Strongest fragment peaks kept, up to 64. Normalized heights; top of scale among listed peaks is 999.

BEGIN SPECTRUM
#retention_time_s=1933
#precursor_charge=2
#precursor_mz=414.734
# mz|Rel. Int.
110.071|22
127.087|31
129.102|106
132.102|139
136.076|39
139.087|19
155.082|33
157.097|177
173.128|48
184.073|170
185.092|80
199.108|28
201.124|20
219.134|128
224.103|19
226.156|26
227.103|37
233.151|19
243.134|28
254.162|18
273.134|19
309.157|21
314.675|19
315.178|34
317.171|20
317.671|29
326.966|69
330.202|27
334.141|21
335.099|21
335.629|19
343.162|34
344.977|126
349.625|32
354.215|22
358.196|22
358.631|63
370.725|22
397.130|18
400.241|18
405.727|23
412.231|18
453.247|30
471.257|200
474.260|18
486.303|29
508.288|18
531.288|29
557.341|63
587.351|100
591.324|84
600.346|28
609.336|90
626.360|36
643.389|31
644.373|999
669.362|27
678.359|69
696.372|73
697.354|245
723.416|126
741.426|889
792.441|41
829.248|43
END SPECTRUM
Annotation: 127.087: int. PG-CO | 132.102: y1 | 155.082: int. PG | 157.097: a2 | 185.092: b2 | 199.108: int. PT | 224.103: b3-H2O | 233.151: y2 | 254.162: int. RP | 315.178: int. GTR | 330.202: y3 | 343.162: b4 | 405.727: precursor-H2O^2 | 412.231: int. PGTR | 486.303: y4 | 587.351: y5 | 626.360: y6-H2O | 644.373: y6 | 723.416: y7-H2O | 741.426: y7
Match: SPGTRPTL
Chance of being right: 99%
Competing matches: none in contention
Formula: C35H61N11O12
Monoisotopic mass: 827.4501 Da
Explained intensity: 55%
Protein match: Rho guanine nucleotide exchange factor 17 (ARHGEF17, Q96PE2)
Location: 527-534
Species: Homo sapiens
Precursor neutral mass: 827.453 Da
Probable second peptide in the scan: KAGPPGTSL (2+), giving 219.134: y2 | 354.215: b4 | 474.260: y5 | 508.288: b6 | 609.336: b7 | 696.372: b8

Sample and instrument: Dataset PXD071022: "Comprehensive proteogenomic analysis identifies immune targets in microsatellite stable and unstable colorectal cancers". The sample analysed here came from Homo sapiens. Conditions of this sample: material: primary tumor tissue (colon); clinical group: colorectal adenocarcinoma; extract: HLA class I peptides (W6/32 immunoprecipitation). These are peptides measured without any protease digest. Spectra from Orbitrap Ascend.